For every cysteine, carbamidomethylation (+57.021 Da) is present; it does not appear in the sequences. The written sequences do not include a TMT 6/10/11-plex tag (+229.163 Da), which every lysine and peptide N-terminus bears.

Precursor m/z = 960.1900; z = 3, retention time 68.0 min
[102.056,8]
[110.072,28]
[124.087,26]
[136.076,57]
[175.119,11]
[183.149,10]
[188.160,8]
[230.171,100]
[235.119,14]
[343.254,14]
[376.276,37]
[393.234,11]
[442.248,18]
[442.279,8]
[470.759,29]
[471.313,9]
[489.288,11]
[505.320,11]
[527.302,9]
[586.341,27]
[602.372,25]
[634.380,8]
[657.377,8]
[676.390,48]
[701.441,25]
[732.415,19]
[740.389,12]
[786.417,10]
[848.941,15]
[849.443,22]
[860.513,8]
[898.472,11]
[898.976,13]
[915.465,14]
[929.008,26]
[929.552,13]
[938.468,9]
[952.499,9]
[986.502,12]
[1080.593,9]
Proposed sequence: LQDAEEAVEAVNAKCSSLEK [confident]
Chemical formula: C114[13C]12H211N28[15N]3O42S | Calculated monoisotopic mass: 2877.5362 Da | Precursor error: +4.1 ppm | Precursor neutral mass: 2877.548 Da
Interpreted peaks:
102.056	immonium E
230.171	intact tag
343.254	b1
376.276	y1
471.313	b2
505.320	y2
586.341	b3
657.377	b4
786.417	b5
915.465	b6
952.499	y6
986.502	b7

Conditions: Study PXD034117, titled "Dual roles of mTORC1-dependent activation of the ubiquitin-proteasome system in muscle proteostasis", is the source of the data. Organism: Mus musculus. Sample conditions: material: skeletal muscle. Enzymatic digestion was performed using trypsin. MS used: Q Exactive HF.